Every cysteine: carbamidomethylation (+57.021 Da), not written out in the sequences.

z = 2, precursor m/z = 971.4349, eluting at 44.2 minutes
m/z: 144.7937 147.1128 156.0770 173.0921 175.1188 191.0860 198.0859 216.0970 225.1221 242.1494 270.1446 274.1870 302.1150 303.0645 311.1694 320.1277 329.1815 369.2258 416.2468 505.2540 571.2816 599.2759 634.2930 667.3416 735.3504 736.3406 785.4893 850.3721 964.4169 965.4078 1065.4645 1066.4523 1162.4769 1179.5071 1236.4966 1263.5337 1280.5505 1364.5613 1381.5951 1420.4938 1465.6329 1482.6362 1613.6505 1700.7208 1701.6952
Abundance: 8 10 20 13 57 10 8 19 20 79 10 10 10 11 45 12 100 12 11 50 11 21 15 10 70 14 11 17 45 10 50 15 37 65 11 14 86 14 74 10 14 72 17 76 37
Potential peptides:
1) IQSMTTTNTNDTEACVR | 99%
Modifications: only the fixed ones
Calculated monoisotopic mass: 1940.8568 Da
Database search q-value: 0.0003
Residues whose order the peaks leave open: I1-Q2, A14-C15
Interpreted peaks: {"175.1188": "y1", "198.0859": "internal-QS-H2O", "216.0970": "internal-QS", "225.1221": "b2-NH3", "242.1494": "b2", "274.1870": "y2", "302.1150": "internal-SMT-H2O", "311.1694": "b3-H2O", "320.1277": "internal-SMT", "329.1815": "b3", "505.2540": "y4", "634.2930": "y5", "735.3504": "y6", "850.3721": "y7", "964.4169": "y8", "1065.4645": "y9", "1162.4769": "y10-NH3", "1179.5071": "y10", "1263.5337": "y11-NH3", "1280.5505": "y11", "1364.5613": "y12-NH3", "1381.5951": "y12", "1465.6329": "y13-NH3", "1482.6362": "y13", "1700.7208": "y15"}

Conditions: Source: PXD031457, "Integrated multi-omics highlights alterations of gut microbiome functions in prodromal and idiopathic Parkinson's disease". Sample conditions: organism: human gut metagenome; material: feces. Proteolytic enzyme: trypsin. Mass spectrometer used: Q Exactive HF.